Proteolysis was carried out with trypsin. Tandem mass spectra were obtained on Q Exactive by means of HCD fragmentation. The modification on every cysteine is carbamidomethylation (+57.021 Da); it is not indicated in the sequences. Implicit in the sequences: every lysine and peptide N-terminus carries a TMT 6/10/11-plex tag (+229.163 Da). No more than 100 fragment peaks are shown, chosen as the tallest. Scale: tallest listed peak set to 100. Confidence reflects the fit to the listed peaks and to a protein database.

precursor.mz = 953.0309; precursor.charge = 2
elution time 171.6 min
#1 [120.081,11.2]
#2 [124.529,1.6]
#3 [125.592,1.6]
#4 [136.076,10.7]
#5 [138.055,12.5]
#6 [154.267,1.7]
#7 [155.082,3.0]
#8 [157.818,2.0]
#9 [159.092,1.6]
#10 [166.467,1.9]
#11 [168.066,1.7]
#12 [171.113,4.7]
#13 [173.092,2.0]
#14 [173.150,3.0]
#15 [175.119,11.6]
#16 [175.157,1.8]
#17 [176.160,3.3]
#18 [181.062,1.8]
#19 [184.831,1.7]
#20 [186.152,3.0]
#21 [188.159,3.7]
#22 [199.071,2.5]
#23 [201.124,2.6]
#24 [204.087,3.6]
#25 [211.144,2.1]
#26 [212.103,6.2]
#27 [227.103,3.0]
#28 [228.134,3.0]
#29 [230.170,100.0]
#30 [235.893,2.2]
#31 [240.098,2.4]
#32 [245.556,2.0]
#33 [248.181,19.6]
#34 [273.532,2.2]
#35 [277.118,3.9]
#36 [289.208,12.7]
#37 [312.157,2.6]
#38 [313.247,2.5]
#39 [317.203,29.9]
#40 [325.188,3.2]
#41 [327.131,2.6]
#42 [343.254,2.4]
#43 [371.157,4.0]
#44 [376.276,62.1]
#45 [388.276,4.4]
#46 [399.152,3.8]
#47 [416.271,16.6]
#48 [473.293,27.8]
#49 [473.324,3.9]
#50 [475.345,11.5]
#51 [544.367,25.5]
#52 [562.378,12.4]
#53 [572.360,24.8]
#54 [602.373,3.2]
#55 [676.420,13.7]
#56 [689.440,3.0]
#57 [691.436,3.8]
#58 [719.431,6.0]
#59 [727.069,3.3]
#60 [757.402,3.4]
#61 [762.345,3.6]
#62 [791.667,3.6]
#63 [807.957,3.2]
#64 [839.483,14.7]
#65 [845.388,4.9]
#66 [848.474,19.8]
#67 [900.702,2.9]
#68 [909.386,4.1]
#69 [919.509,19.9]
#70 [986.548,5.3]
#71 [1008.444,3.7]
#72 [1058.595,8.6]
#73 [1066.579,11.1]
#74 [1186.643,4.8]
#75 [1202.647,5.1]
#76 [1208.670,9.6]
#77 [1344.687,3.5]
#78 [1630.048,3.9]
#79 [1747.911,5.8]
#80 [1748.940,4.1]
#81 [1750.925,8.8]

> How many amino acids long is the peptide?
It has 13 residues.

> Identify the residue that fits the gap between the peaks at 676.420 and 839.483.
Gap 163.063: tyrosine (Y), residue mass 163.063.

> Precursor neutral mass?
It comes to 1904.047 Da, via (m/z − 1.00728) × 2.

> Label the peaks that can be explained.
y1: 376.276
y2: 475.345
y3: 562.378
y4: 676.420
y5: 839.483
y6: 986.548
y8: 1186.643
b1: 317.203
b2: 416.271
b3: 473.293
b4: 572.360
b5: 719.431
b6: 848.474
b7: 919.509
b8: 1066.579
y3-H2O: 544.367
a1: 289.208
a2: 388.276
a5: 691.436
int. FE: 277.118
immonium F: 120.081
immonium Y: 136.076
tag ion: 230.170

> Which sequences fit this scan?
SVGVFEAFYNSVK
Confidence: very high, 99%

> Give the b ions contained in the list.
b1, b2, b3, b4, b5, b6, b7 and b8.